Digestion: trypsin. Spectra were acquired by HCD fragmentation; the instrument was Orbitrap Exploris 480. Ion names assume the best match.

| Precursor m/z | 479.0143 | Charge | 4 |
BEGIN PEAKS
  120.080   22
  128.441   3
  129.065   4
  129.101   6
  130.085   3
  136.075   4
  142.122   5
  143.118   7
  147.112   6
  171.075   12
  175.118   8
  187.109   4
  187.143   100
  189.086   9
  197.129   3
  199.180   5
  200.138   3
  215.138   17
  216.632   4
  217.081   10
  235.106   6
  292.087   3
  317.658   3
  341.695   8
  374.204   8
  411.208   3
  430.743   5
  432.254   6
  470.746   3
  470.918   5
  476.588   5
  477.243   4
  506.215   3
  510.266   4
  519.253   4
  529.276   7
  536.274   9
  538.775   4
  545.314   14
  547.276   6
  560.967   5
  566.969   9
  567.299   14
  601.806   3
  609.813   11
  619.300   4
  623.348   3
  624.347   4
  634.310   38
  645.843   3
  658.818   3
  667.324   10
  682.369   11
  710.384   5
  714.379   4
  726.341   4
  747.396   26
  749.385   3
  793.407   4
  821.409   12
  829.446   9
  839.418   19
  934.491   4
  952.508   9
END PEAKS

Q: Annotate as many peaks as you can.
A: 129.10 y1-H2O | 130.09 y1-NH3 | 147.11 y1 | 187.14 a2 | 189.09 int(SE-CO) | 197.13 b2-H2O | 215.14 b2 | 216.63 y3^2 | 217.08 int(SE) | 317.66 y5^2 | 374.20 y6^2 | 430.74 y7^2 | 432.25 y3 | 476.59 y12^3 | 510.27 y13^3 | 529.28 y14^3 | 538.78 y9^2 | 547.28 y4 | 566.97 y15^3 | 567.30 y15^3 iso1 | 623.35 b6 | 634.31 y5 | 645.84 y11^2 | 714.38 y12^2 | 747.40 y6 | 793.41 y14^2

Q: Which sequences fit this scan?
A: TILGTHTLSEILSDREK, 0.99

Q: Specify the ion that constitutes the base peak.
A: The annotation at m/z 187.143 is a2, which stands for the first 2 residues (TI), charge 1+, minus CO.